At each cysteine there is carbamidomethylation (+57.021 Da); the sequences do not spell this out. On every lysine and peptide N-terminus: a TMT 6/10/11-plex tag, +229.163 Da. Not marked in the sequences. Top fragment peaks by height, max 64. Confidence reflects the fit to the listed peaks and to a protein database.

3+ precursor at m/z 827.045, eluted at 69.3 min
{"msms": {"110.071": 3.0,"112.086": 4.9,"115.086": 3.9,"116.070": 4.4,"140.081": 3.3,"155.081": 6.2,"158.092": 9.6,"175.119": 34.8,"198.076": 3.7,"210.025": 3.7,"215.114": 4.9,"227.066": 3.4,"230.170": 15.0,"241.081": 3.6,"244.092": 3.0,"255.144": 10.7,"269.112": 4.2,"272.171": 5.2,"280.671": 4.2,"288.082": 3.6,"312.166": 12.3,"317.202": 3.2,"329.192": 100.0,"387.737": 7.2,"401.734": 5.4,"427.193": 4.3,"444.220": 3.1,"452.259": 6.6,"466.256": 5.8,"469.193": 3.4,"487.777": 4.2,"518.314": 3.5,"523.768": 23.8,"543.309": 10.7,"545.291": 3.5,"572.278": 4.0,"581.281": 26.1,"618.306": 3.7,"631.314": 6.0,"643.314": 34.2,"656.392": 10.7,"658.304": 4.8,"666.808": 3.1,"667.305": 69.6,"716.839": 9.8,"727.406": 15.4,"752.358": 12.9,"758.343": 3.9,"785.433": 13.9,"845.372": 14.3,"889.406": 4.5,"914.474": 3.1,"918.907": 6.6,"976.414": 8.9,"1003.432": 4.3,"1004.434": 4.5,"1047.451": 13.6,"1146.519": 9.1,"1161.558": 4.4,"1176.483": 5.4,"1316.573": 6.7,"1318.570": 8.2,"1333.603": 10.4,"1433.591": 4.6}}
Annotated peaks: y1 +R at 175.12 | y2 +P at 272.17 | y3 +G at 329.19 | y4 +D at 444.22 | y5 +Q at 572.28 | y6 +A at 643.31 | y7 +D at 758.34 | y8 +S at 845.37 | y9 +M at 976.41 | y10 +A at 1047.45 | y11 +V at 1146.52 | y13 +GD at 1318.57 | y14 +D at 1433.59 | b1 +S at 317.20 | b3²⁺ +SR at 280.67 | b5²⁺ +LE at 401.73 | b6²⁺ +E at 466.26 | b7²⁺ +D at 523.77 | b8 +D at 1161.56 | b8²⁺ at 581.28 | b10 +GD at 1333.60 | b10²⁺ at 667.31 | b11²⁺ +V at 716.84 | b12²⁺ +A at 752.36 | b15²⁺ +MSD at 918.91 | y1-NH3 at 158.09 | y2-NH3 at 255.14 | y3-NH3 at 312.17 | y4-NH3 at 427.19 | b3-NH3 at 543.31 | b4-NH3 at 656.39 | b5-NH3 at 785.43 | b6-NH3 at 914.47 | b10-NH3 at 1316.57 | b10-H2O²⁺ at 658.30 | internal GP at 155.08 | internal QD at 244.09 | internal DDG at 288.08 | immonium R-NH3 at 112.09 | cleaved tag at 230.17
Top hit: SSRLEEDDGDVAMSDAQDGPR
Probability correct: 99%
Intensity explained: 83%
Backbone bonds with an ion: 17 of 20
From protein: Nuclear RNA export factor 1 (NXF1, Q9UBU9)
Location: 49-69
Organism: Homo sapiens
Observed mass: 2478.113 Da

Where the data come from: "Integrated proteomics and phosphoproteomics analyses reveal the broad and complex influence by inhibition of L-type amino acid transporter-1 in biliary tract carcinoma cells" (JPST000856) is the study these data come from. The sample is from Homo sapiens. The sample: strain: KKU-213; material: biliary tract cancer cells; extract: whole proteome. The sample was digested using trypsin. The measurements were made on Q Exactive.